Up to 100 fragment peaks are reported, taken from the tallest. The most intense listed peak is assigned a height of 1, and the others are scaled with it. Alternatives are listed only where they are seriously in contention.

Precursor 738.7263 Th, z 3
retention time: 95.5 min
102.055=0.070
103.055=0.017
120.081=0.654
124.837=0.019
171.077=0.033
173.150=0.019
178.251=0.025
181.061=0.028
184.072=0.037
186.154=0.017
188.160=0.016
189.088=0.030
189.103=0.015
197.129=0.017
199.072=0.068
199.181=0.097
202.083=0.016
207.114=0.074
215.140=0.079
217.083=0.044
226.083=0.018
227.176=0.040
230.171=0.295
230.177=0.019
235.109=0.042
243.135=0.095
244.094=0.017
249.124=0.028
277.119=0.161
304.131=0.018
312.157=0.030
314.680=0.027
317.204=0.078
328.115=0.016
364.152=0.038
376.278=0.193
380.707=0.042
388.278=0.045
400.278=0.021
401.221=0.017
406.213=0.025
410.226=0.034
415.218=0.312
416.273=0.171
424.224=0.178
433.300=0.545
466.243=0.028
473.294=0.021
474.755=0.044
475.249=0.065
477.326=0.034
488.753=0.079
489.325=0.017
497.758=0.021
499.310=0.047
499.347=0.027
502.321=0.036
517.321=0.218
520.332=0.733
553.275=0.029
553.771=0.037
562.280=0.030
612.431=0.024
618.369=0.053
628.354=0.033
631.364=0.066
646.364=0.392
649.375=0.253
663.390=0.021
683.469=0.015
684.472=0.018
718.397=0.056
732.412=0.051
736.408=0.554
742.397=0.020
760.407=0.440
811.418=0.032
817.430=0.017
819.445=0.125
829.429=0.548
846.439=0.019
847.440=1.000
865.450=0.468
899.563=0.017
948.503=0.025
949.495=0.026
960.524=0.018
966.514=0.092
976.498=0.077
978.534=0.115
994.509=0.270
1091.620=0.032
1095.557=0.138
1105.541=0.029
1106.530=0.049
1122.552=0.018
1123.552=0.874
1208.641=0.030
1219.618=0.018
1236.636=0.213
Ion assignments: y1 (376.278), y2 (433.300), y3 (520.332), y4 (649.375), y5 (736.408), y6 (865.450), y7 (978.534), y8 (1091.620), y15^2 (949.495), b1 (317.204), b2 (416.273), b3 (517.321), b4 (646.364), b5 (760.407), b6 (847.440), b7 (994.509), b8 (1123.552), b9 (1236.636), y3-H2O (502.321), y4-H2O (631.364), y5-H2O (718.397), y6-H2O^2 (424.224), y7-H2O (960.524), b3-H2O (499.310), b4-H2O (628.354), b5-H2O (742.397), b6-H2O (829.429), b7-H2O (976.498), b8-H2O (1105.541), b8-NH3 (1106.530), b9-NH3 (1219.618), a2 (388.278), a3 (489.325), a4 (618.369), a5 (732.412), a6 (819.445), a7 (966.514), a8 (1095.557), a9 (1208.641), NS-H2O internal (184.072), ES-CO internal (189.088), ES-H2O internal (199.072), LI-CO internal (199.181), NS internal (202.083), SF-CO internal (207.114), EL-CO internal (215.140), ES internal (217.083), EN-H2O internal (226.083), LI internal (227.176), SF internal (235.109), EL internal (243.135), EN internal (244.094), FE-CO internal (249.124), FE internal (277.119), SFE internal (364.152), Imm-E (102.055), Imm-F (120.081), intact tag (230.171)
Proposed peptides:
- [TMT6plex]-SVTENSFELIESESGK[TMT6plex], 0.99
Precursor error: +4.6 ppm; Explained intensity: 88%; Bond coverage: 15 of 15; Source protein: Carboxyl-terminal protease (Dhaf_4427, B8FVN0); Position in protein: 481-496; Taxon: Desulfitobacterium hafniense; Order not shown by the fragments: none

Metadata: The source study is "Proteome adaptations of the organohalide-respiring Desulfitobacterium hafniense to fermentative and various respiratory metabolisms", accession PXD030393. Origin (species): Desulfitobacterium hafniense DCB-2. Experimental condition: strain: DCB-2; material: cells; extract: OFF-Gel peptide fraction; fraction: 01. Peptides were produced with trypsin as the protease. Acquisition details: instrument Orbitrap Fusion Lumos, fragmentation HCD.